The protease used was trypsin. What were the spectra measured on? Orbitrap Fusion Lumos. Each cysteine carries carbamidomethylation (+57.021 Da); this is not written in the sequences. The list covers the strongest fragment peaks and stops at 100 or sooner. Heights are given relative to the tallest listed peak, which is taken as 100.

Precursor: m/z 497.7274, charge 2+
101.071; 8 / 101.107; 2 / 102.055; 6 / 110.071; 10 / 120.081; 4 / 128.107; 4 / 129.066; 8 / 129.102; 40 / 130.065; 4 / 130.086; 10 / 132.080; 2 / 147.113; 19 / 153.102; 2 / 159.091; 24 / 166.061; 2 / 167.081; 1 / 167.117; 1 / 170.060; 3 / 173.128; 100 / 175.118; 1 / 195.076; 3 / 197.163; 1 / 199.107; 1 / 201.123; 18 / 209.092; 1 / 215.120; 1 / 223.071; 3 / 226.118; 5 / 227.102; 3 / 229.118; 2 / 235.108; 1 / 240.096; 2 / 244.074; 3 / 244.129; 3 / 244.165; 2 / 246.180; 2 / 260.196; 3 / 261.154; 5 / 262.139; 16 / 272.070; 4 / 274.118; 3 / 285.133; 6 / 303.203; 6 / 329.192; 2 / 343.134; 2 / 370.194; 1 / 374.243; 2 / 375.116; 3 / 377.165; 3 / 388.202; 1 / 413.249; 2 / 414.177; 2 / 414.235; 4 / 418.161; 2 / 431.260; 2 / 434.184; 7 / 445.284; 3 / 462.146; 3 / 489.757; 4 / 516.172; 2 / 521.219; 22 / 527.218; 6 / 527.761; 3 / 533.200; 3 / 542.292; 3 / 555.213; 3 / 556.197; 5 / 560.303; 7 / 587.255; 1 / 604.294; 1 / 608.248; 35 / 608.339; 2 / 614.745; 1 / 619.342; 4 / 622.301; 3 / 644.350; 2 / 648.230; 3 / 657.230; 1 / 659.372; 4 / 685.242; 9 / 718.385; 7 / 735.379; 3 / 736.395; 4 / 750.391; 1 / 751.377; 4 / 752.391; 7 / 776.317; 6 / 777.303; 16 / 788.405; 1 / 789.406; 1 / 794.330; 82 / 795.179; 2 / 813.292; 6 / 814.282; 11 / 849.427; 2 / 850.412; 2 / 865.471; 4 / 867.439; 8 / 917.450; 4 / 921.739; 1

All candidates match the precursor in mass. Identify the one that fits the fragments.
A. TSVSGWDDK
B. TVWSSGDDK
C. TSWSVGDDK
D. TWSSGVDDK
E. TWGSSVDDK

It's B: TVWSSGDDK.

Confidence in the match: high, 99%
Peak assignments: immonium K (101.11); y1-H2O+ (129.10); y1-NH3+ (130.09); y1+ (147.11); immonium W (159.09); a2+ (173.13); b2+ (201.12); y2-H2O+ (244.13); y2+ (262.14); WS internal (274.12); SGDD internal (375.12); y3+ (377.17); y4+ (434.18); y5+ (521.22); y6+ (608.25); y7-H2O+ (776.32); y7-NH3+ (777.30); y7+ (794.33)